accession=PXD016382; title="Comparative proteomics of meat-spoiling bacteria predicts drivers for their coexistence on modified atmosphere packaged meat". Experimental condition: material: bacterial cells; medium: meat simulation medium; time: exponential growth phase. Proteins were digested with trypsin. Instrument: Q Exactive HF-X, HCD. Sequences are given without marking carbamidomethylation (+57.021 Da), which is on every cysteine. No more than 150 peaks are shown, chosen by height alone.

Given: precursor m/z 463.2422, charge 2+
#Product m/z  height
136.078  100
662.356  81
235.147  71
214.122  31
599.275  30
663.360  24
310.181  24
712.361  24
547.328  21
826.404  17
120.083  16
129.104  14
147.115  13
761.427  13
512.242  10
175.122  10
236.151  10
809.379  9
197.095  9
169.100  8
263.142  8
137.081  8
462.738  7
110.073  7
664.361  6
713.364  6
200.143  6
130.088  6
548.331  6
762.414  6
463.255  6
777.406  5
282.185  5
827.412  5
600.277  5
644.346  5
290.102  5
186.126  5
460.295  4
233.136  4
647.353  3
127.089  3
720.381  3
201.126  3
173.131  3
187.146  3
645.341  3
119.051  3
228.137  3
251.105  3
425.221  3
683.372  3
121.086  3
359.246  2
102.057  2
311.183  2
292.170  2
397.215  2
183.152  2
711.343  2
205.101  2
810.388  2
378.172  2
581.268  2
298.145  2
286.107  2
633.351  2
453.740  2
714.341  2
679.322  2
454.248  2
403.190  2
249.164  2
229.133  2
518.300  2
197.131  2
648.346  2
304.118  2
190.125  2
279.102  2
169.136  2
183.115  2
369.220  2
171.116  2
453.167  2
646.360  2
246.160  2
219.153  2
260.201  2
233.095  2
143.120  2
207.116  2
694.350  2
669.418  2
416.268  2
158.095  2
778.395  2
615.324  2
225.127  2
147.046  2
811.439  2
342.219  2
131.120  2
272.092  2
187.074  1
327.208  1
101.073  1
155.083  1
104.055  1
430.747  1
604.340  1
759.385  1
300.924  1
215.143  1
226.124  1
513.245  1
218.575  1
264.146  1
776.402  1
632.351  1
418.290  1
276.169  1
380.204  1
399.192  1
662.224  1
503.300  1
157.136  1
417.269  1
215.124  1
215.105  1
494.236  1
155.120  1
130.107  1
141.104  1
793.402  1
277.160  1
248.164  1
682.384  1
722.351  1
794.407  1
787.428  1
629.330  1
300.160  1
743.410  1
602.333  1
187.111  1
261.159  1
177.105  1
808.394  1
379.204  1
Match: VNISSDYK (confidence 0.99)
Elemental formula: C40H64N10O15
Calculated monoisotopic mass: 924.4553 Da
Intensity explained: 44%
Cleavages seen: 6 of 7
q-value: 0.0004
Organism: Brochothrix thermosphacta
Precursor neutral mass: 924.470 Da
Ion assignments:
imm Y	136.078
b2	214.122
y5	599.275
y2	310.181
y6	712.361
y7	826.404
y1-18	129.104
y1	147.115
y4	512.242
y7-17	809.379
b2-17	197.095
imm Y 13C	137.081
y6 13C	713.364
NI-28 internal	200.143
y1-17	130.088
y7 13C	827.412
y5 13C	600.277
SSD internal	290.102
a2	186.126
IS internal	201.126
IS-28 internal	173.131
NI internal	228.137
DY-28 internal	251.105
y2 13C	311.183
y2-18	292.170
b4-17	397.215
y7-17 13C	810.388
y5-18	581.268
ISSD internal	403.190
DY internal	279.102
IS-18 internal	183.115
SSDY internal	453.167
y6-18	694.350
SSD-18 internal	272.092
b3	327.208
y4 13C	513.245
b2 13C	215.124
y4-18	494.236
y1-18 13C	130.107
y7-18	808.394